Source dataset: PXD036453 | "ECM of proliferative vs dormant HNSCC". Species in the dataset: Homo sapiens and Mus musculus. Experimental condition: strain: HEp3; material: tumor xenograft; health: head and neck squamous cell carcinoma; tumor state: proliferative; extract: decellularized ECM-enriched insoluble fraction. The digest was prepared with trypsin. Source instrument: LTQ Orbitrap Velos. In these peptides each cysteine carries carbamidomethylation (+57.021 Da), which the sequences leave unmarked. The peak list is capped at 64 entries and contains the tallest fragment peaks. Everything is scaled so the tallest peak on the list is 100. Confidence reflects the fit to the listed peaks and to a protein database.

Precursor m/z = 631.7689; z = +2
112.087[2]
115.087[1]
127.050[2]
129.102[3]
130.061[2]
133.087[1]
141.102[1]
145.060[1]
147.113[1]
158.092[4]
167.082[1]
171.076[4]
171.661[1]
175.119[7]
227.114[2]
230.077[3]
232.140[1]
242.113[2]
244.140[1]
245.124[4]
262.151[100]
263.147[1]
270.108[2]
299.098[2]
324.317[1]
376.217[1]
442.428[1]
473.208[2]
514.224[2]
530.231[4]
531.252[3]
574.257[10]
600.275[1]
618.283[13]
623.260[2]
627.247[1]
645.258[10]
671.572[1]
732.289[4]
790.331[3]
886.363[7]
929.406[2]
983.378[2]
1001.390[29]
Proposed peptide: DGGSRGDSPGDSR
How sure: firm
Could also be: none
Chemical formula: C46H75N19O23
Error: -4.0 ppm
Matched intensity: 89%
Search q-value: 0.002
Precursor neutral mass: 1261.523 Da
What each peak is: 175.119 = y1, 262.151 = y2, 531.252 = y5, 618.283 = y6, 790.331 = y8, 574.257 = y12(2+), 230.077 = b3, 473.208 = b5, 530.231 = b6, 645.258 = b7, 732.289 = b8, 886.363 = b10, 1001.390 = b11, 158.092 = y1-NH3, 244.140 = y2-H2O, 245.124 = y2-NH3, 514.224 = y5-NH3, 600.275 = y6-H2O, 929.406 = y9-NH3, 299.098 = b4-H2O, 627.247 = b7-H2O, 983.378 = b11-H2O, 145.060 = a2, 623.260 = parent-NH3(2+), 242.113 = SPG internal, 270.108 = PGD internal, 112.087 = immonium R-NH3